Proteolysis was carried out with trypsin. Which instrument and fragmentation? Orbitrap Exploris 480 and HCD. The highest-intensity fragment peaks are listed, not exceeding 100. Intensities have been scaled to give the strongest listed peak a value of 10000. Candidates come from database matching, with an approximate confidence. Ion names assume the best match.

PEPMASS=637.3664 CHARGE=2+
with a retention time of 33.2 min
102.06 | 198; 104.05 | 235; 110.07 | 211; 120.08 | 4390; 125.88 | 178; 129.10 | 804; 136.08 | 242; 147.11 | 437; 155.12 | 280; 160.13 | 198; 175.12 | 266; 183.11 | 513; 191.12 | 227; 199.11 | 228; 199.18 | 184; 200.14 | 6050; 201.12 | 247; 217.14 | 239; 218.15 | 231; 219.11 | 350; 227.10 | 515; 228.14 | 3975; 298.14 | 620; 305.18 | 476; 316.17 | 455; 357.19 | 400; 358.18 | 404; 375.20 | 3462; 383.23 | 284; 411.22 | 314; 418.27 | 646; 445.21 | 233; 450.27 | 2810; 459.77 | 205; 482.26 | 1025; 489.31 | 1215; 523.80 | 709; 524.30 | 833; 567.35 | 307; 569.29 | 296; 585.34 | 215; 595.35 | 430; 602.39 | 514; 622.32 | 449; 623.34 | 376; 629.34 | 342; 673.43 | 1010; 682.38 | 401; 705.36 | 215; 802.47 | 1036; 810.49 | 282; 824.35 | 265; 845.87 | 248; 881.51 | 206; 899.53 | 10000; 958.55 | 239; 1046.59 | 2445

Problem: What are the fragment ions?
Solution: immonium E = 102.06; immonium F = 120.08; y(1)-H2O = 129.10; y(1) = 147.11; internal PE-CO = 199.11; a(2) = 200.14; y(2)-NH3 = 201.12; y(2) = 218.15; internal PE = 227.10; b(2) = 228.14; internal PEA = 298.14; y(3) = 305.18; b(3)-H2O = 357.19; b(3)-NH3 = 358.18; b(3) = 375.20; internal PEAI = 411.22; y(4) = 418.27; y(9)++ = 450.27; internal PEAIA = 482.26; y(5) = 489.31; y(10)++ = 523.80; y(10)++ M+1 = 524.30; internal PEAIAL = 595.35; y(6) = 602.39; y(7) = 673.43; y(8) = 802.47; y(9)-H2O = 881.51; y(9) = 899.53; y(10) = 1046.59

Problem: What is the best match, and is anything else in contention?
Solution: NLFPEAIALSAK
Assignment confidence: firm, 99%
Other contenders: nothing close

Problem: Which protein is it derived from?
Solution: GTPase HflX (hflX, A0A4P6HTN6, Solidesulfovibrio carbinolicus), residues 487 to 498.

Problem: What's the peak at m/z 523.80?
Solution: You are looking at y(10)++ at m/z 523.80, which corresponds to the last 10 residues (FPEAIALSAK), charge 2+.

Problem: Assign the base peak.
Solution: That peak, m/z 899.53, is y(9): the last 9 residues (PEAIALSAK), charge 1+.